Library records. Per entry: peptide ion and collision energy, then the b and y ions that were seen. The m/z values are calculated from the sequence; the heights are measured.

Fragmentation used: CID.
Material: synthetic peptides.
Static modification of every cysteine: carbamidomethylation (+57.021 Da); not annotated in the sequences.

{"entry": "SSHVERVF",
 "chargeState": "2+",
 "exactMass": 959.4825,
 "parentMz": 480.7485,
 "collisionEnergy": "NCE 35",
 "msms": [[393.716, 1000, "y6++"], [649.367, 250, "y5"], [550.298, 210, "y4"], [398.209, 180, "b7++"], [312.130, 100, "b3"], [348.675, 100, "b6++"], [437.233, 70, "y7++"], [411.199, 60, "b4"], [275.653, 50, "y4++"], [421.256, 40, "y3"], [166.086, 20, "y1"], [540.241, 20, "b5"], [696.342, 20, "b6"], [786.426, 20, "y6"], [795.411, 20, "b7"], [265.155, 10, "y2"]]}

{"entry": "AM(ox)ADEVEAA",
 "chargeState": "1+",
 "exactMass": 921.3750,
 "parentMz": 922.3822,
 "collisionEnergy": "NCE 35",
 "msms": [[833.335, 1000, "b8"], [762.297, 470, "b7"], [633.255, 340, "b6"], [704.310, 120, "y7"], [851.345, 90, "y8"], [534.186, 50, "b5"], [389.203, 20, "y4"], [405.144, 20, "b4"], [518.246, 20, "y5"], [290.117, 10, "b3"]]}

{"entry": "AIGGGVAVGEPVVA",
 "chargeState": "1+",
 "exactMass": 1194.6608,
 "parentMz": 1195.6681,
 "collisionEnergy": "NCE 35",
 "msms": [[1106.620, 1000, "b13"], [811.431, 900, "b10"], [1007.552, 410, "b12"], [625.367, 280, "b8"], [741.414, 130, "y8"], [1011.547, 120, "y12"], [670.377, 80, "y7"], [526.298, 60, "b7"], [908.484, 40, "b11"], [385.245, 30, "y4"], [455.261, 30, "b6"], [682.388, 30, "b9"], [571.309, 20, "y6"], [954.525, 20, "y11"], [1124.631, 20, "y13"], [840.483, 10, "y9"], [897.504, 10, "y10"]]}

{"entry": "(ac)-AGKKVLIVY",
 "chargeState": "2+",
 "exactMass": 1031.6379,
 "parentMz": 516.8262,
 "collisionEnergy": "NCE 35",
 "msms": [[752.503, 1000, "b7"], [281.150, 600, "y2"], [426.289, 560, "b8++"], [851.571, 410, "b8"], [639.419, 370, "b6"], [427.266, 250, "b4"], [507.318, 240, "y4"], [182.081, 210, "y1"], [460.302, 150, "y8++"], [526.335, 150, "b5"], [734.481, 100, "y6"], [376.755, 70, "b7++"], [394.234, 50, "y3"], [171.076, 40, "b2"], [299.171, 40, "b3"], [431.792, 30, "y7++"], [320.213, 20, "b6++"], [919.598, 20, "y8"], [214.137, 10, "b4++"], [606.386, 10, "y5"]]}